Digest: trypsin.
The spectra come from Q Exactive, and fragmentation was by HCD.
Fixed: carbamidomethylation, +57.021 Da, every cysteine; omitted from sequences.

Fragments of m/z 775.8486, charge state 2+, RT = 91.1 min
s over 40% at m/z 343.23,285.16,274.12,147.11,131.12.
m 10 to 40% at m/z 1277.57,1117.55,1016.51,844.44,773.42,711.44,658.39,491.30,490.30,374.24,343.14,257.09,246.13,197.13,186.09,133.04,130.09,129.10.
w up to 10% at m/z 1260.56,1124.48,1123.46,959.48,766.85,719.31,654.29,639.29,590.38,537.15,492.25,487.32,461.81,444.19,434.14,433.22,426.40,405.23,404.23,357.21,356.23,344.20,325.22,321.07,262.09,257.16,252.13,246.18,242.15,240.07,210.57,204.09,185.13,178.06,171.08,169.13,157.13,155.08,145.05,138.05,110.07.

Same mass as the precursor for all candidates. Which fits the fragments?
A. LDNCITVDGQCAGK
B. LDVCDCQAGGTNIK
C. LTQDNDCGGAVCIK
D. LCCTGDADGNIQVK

D, i.e. LCCTGDADGNIQVK. Match counts for b and y ions: 2 for A, 3 for B, 2 for C and 14 for D.

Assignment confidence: near certain, 99%
Annotated peaks:
m/z 147.11: y1
m/z 246.18: y2
m/z 374.24: y3
m/z 487.32: y4
m/z 658.39: y6
m/z 773.42: y7
m/z 844.44: y8
m/z 959.48: y9
m/z 1016.51: y10
m/z 1117.55: y11
m/z 1277.57: y12
m/z 639.29: y12^2+
m/z 719.31: y13^2+
m/z 274.12: b2
m/z 129.10: y1-H2O
m/z 130.09: y1-NH3
m/z 356.23: y3-H2O
m/z 357.21: y3-NH3
m/z 1260.56: y12-NH3
m/z 246.13: a2
m/z 766.85: prec-H2O^2+
m/z 285.16: int GNI
m/z 133.04: Imm-C(cam)